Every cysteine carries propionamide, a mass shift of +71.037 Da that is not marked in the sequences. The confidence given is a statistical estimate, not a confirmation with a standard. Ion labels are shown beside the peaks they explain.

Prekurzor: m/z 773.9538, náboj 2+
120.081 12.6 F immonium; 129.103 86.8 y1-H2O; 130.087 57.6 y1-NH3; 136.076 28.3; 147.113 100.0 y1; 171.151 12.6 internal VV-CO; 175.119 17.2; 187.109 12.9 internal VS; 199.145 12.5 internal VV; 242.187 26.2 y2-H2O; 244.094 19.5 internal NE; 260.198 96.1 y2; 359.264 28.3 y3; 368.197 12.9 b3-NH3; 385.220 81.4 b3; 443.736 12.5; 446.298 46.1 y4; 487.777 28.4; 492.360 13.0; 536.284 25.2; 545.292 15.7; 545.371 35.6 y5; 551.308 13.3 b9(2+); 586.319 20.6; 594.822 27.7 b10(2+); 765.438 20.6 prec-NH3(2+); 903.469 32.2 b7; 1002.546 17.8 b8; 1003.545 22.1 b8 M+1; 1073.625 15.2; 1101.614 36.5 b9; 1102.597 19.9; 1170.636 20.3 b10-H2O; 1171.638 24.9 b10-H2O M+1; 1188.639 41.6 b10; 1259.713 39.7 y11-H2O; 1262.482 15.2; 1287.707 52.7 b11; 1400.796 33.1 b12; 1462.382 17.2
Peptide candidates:
1) RLDKFNEVVSVLK: firm
Modified residues: none | Chemical formula: C70H119N19O20 | Precursor error: +3.3 ppm | Intensity explained: 82% | Cleavages seen: 7 of 12 | Species: Homo sapiens

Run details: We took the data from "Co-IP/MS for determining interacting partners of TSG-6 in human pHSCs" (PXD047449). The sample was taken from Homo sapiens. Recorded for this sample: material: primary hepatic stellate cells; treatment: vehicle (PBS); time: 1 h; extract: anti-His tag co-immunoprecipitation. Digestion of the proteins employed trypsin. Spectra were acquired by HCD fragmentation; the instrument was Orbitrap Fusion.